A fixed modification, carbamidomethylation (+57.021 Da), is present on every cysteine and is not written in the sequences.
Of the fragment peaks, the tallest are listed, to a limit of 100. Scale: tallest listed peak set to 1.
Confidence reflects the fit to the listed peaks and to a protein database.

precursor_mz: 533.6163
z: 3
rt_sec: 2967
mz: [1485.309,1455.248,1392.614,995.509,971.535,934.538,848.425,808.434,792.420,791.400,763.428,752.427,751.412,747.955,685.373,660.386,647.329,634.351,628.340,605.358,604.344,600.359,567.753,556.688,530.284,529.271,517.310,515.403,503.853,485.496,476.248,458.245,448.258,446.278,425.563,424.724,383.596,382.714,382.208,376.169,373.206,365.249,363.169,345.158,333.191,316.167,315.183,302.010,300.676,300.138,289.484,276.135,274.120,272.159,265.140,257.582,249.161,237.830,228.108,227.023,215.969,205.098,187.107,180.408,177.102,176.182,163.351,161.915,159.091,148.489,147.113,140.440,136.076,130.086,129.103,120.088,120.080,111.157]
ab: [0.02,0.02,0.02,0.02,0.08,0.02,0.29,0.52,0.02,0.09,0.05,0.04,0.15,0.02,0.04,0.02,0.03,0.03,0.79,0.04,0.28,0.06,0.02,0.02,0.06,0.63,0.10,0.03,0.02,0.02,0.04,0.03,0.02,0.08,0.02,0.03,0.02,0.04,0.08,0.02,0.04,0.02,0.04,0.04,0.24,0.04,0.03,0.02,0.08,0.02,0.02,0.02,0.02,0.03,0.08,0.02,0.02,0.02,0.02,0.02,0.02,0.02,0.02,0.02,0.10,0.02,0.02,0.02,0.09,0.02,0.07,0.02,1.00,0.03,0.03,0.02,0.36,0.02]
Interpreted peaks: 147.11 (y1); 333.19 (y2); 446.28 (y3); 517.31 (y4); 604.34 (y5); 751.41 (y6); 808.43 (y7); 529.27 (b5); 265.14 (b5++); 628.34 (b6); 791.40 (b7); 848.43 (b8); 129.10 (y1-H2O); 130.09 (y1-NH3); 315.18 (y2-H2O); 316.17 (y2-NH3); 177.10 (GF-CO internal); 205.10 (GF internal); 272.16 (SAL internal); 363.17 (GFSA internal); 120.08 (imm F); 136.08 (imm Y); 159.09 (imm W)
Candidate: SGRIDVYGFSALWK (confidence 0.99)
Modified residues: none | Calculated monoisotopic mass: 1597.8253 Da | Precursor mass error: +1.1 ppm | Matched intensity: 77% | Source protein: Peflin (PEF1, Q9UBV8) | Protein positions: 168-181 | Species: Homo sapiens | Precursor neutral mass: 1597.827 Da | Stretches of unproven order: S1-D5

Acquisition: The sample comes from Homo sapiens. The protease here was trypsin. Fragment ions were generated by HCD.